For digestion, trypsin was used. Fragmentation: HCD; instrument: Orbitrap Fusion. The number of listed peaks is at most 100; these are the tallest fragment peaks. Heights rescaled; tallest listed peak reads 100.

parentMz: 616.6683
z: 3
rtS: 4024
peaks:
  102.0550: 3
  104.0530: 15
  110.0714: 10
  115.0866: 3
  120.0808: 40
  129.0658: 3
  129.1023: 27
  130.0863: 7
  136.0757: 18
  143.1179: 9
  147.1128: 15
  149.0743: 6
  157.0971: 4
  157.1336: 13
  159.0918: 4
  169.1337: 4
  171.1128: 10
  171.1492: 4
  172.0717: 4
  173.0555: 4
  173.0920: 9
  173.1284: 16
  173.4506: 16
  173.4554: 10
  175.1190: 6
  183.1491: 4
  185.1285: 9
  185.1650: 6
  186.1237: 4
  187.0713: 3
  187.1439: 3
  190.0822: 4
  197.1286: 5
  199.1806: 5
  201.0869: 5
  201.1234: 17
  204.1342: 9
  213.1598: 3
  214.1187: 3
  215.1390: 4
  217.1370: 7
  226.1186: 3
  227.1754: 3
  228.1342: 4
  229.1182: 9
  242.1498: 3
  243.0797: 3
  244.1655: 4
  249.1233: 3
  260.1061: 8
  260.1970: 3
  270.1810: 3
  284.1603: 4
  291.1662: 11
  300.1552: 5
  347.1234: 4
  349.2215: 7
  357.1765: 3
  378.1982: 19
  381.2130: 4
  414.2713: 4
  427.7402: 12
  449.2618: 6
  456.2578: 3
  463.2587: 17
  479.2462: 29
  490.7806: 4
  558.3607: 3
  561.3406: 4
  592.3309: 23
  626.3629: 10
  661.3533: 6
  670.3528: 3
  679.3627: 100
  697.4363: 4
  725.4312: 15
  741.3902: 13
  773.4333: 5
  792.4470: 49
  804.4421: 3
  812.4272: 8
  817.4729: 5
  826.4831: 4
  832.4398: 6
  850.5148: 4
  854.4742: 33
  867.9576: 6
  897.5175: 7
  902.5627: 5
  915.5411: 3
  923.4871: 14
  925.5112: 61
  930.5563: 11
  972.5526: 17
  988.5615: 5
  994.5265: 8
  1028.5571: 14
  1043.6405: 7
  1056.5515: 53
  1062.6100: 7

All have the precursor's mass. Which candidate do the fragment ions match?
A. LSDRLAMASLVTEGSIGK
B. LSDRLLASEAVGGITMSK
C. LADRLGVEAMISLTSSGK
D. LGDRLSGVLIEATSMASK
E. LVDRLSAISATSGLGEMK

LADRLGVEAMISLTSSGK (C).

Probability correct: 0.99
Fragment assignments: 102.06 (E immonium); 104.05 (M immonium); 129.10 (y1-H2O); 130.09 (y1-NH3); 143.12 (internal LG-CO); 147.11 (y1); 157.10 (internal GV); 157.13 (a2); 171.11 (internal LG); 173.09 (internal EA-CO); 173.13 (internal IS-CO); 185.13 (b2); 186.12 (y2-H2O); 187.07 (internal AD); 187.14 (internal LT-CO); 197.13 (internal LT-H2O); 201.09 (internal EA); 201.12 (internal IS); 204.13 (y2); 215.14 (internal LT); 229.12 (internal VE); 270.18 (internal LGV); 291.17 (y3); 300.16 (b3); 357.18 (internal GVEA); 378.20 (y4); 427.74 (b8 2+); 456.26 (b4); 463.26 (b9 2+); 479.25 (y5); 592.33 (y6); 626.36 (b6); 661.35 (y7-H2O); 679.36 (y7); 697.44 (a7); 725.43 (b7); 792.45 (y8); 826.48 (a8); 832.44 (y16 2+); 854.47 (b8); 867.96 (y17 2+); 897.52 (a9); 923.49 (y9); 925.51 (b9); 994.53 (y10); 1028.56 (a10); 1056.55 (b10)